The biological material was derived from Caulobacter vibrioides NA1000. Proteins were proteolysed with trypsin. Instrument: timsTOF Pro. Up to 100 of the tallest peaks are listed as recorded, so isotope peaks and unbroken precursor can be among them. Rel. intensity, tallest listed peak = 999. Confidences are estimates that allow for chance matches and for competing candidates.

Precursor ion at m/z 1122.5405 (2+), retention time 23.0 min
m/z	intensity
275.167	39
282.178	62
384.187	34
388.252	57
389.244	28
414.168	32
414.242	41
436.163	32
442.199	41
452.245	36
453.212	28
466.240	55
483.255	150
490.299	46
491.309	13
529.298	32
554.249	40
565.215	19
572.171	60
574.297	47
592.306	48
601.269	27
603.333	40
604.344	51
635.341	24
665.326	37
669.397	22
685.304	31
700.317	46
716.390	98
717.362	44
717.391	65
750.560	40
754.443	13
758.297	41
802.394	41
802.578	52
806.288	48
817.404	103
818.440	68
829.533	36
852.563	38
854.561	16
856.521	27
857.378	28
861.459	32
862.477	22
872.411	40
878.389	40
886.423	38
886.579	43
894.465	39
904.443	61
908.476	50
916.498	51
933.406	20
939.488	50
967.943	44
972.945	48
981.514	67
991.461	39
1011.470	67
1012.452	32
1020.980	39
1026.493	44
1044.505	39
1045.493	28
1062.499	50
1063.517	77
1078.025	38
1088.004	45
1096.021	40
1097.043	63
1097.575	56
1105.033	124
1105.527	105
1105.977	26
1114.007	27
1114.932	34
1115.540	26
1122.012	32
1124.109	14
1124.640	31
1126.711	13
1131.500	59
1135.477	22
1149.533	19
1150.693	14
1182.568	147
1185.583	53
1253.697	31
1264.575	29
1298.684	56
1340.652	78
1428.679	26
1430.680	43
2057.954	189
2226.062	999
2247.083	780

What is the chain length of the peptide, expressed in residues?
The peptide has 22 residues.

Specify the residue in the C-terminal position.
Lysine, i.e. K.

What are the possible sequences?
VSLNSTNTSSASNYTNGGTIQK - firm

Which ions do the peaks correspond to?
y2 = 275.17, b3-H2O = 282.18, y3 = 388.25, b4 = 414.24, b5-H2O = 483.26, y5-NH3 = 529.30, y6 = 603.33, b8 = 817.40, y8 = 818.44, y17^2 = 872.41, b9-H2O = 886.42, b9 = 904.44, y19^2 = 972.95, y9 = 981.51, b10 = 991.46, y20-NH3^2 = 1020.98, b11-H2O = 1044.51, b11-NH3 = 1045.49, b11 = 1062.50, parent-NH3^2 = 1114.01, b12 = 1149.53, y11 = 1182.57, y13 = 1340.65, y20 = 2057.95

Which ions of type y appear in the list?
y2, y3, y6, y8, y9, y11, y13, y17, y19 and y20.

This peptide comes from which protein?
TadG/vWA-family protein CpaL (cpaL, A0A0H3C404), residues 288 to 309.